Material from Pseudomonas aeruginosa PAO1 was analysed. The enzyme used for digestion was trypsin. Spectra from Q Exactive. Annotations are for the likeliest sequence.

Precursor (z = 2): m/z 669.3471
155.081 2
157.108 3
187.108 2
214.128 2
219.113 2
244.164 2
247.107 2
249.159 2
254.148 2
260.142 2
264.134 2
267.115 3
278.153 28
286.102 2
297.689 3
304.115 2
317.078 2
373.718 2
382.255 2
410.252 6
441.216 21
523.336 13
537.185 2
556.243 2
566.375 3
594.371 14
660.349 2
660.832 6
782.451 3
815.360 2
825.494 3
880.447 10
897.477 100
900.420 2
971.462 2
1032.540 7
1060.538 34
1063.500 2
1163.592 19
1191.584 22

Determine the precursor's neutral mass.
1336.680 Da, from (m/z − 1.00728) × 2.

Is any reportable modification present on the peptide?
No, none to report.

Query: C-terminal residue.
K (lysine).

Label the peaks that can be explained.
155.08,GP internal
214.13,b2
254.15,GPV internal
260.14,y2-H2O
278.15,y2
286.10,STD-H2O internal
297.69,b6²⁺
304.12,STD internal
382.26,a4
410.25,b4
441.22,y3
523.34,b5
556.24,y4
566.38,a6
594.37,b6
660.83,p-NH3²⁺
782.45,b8
815.36,y7
880.45,b9-NH3
897.48,b9
1032.54,a10
1060.54,b10
1163.59,a11
1191.58,b11

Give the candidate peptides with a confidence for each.
1) RGPVIASTDYMK (high)